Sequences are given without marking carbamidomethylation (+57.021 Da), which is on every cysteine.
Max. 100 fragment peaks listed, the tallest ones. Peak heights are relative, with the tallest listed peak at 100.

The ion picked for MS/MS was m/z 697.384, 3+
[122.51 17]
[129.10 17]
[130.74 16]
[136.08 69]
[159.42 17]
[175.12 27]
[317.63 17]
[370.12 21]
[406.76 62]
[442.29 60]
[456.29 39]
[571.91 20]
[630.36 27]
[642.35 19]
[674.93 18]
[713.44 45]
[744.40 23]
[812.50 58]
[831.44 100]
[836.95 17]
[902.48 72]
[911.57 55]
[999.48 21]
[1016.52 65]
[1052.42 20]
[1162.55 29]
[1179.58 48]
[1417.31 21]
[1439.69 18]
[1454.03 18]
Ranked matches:
1. KSRIIDVVYNASNNELVR - confident, 99%
PTMs: none
Molecular formula: C90H152N28O29
Calculated mass: 2089.1280 Da
Cleavages seen: 9 of 17
Measured neutral mass: 2089.130 Da
Stretches of unproven order: K1-D6, N14-V17
Peak labels: 175.12 [y1] | 630.36 [y5] | 744.40 [y6] | 831.44 [y7] | 902.48 [y8] | 1016.52 [y9] | 1179.58 [y10] | 713.44 [b6] | 812.50 [b7] | 406.76 [b7^2+] | 911.57 [b8] | 456.29 [b8^2+] | 999.48 [y9-17] | 1162.55 [y10-17] | 136.08 [immonium Y]

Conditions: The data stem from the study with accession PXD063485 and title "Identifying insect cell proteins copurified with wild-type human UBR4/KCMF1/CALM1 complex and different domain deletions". organism=Trichoplusia ni. Digestion of the proteins employed trypsin. Instrument: Orbitrap Exploris 480; fragmentation: HCD.